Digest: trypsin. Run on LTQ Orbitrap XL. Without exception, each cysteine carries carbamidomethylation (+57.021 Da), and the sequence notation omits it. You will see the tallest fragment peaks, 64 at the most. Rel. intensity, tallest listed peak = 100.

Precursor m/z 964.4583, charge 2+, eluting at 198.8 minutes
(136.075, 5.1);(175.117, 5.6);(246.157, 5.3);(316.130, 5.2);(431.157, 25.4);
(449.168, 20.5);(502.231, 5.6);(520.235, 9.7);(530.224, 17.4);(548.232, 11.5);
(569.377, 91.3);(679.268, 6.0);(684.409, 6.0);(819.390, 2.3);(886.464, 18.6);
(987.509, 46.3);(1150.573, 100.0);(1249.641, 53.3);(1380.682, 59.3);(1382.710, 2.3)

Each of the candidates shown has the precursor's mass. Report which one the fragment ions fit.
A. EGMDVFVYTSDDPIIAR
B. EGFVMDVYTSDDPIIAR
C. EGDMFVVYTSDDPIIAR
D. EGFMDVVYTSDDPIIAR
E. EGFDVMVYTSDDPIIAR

It's E: EGFDVMVYTSDDPIIAR. How many b and y ions match? 9 for A, 9 for B, 9 for C, 9 for D and 12 for E.

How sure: 99%
Annotated peaks: Y immonium (136.075); y1 (175.117); y2 (246.157); b3-H2O (316.130); b4-H2O (431.157); b4 (449.168); b5-H2O (530.224); b5 (548.232); y5 (569.377); b6 (679.268); y6 (684.409); y8 (886.464); y9 (987.509); y10 (1150.573); y11 (1249.641); y12 (1380.682)